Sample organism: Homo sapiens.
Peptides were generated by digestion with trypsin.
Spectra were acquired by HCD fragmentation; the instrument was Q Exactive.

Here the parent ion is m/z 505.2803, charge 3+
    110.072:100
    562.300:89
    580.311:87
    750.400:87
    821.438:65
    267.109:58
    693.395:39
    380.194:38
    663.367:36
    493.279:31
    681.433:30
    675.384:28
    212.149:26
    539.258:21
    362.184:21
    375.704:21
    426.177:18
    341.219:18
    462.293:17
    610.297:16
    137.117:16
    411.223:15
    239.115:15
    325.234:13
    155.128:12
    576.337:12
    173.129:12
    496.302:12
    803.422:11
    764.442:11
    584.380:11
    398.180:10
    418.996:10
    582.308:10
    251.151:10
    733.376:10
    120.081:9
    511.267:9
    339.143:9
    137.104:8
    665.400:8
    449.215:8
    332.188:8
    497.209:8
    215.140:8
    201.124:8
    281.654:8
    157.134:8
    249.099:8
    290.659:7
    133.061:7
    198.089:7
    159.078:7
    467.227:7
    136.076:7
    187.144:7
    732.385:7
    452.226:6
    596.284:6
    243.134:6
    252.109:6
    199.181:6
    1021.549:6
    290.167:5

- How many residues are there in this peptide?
  Its length is 14 residues.

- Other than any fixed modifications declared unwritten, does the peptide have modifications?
  Yes. Present: a heavy SILAC label on K14.

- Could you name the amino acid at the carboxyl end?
  The residue is lysine (K).

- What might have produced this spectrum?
  - HELLSLASSNHLGK(+8) (99%)

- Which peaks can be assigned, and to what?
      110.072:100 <immonium H>
    562.300:89 <b5-H2O>
    580.311:87 <b5>
    750.400:87 <y7>
    821.438:65 <y8>
    267.109:58 <b2>
    693.395:39 <b6>
    380.194:38 <b3>
    663.367:36 <y6>
    493.279:31 <b4>
    681.433:30 <?>
    675.384:28 <b6-H2O>
    212.149:26 <y2>
    539.258:21 <?>
    362.184:21 <b3-H2O>
    375.704:21 <y7^2>
    426.177:18 <internal SSNH>
    341.219:18 <?>
    462.293:17 <y4>
    610.297:16 <?>
    137.117:16 <y1-H2O>
    411.223:15 <y8^2>
    239.115:15 <a2>
    325.234:13 <y3>
    155.128:12 <y1>
    576.337:12 <y5>
    173.129:12 <internal LS-CO>
    496.302:12 <?>
    803.422:11 <y8-H2O>
    764.442:11 <?>
    584.380:11 <?>
    398.180:10 <?>
    418.996:10 <?>
    582.308:10 <?>
    251.151:10 <internal HL>
    733.376:10 <y7-NH3>
    120.081:9 <?>
    511.267:9 <?>
    339.143:9 <internal SNH>
    137.104:8 <?>
    665.400:8 <a6>
    449.215:8 <?>
    332.188:8 <y6^2>
    497.209:8 <?>
    215.140:8 <internal EL-CO>
    201.124:8 <internal LS>
    281.654:8 <b5-H2O^2>
    157.134:8 <?>
    249.099:8 <b2-H2O>
    290.659:7 <b5^2>
    133.061:7 <?>
    198.089:7 <?>
    159.078:7 <internal AS>
    467.227:7 <?>
    136.076:7 <?>
    187.144:7 <?>
    732.385:7 <y7-H2O>
    452.226:6 <internal SNHL>
    596.284:6 <?>
    243.134:6 <internal EL>
    252.109:6 <internal NH>
    199.181:6 <?>
    1021.549:6 <y10>
    290.167:5 <?>

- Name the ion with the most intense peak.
  The peak at m/z 110.072 belongs to immonium H, i.e. the immonium ion of histidine.

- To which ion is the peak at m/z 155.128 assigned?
  The signal at m/z 155.128 corresponds to y1, namely the last residue (K), charge 1+.

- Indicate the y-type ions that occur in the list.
  y1, y2, y3, y4, y5, y6, y7, y8 and y10.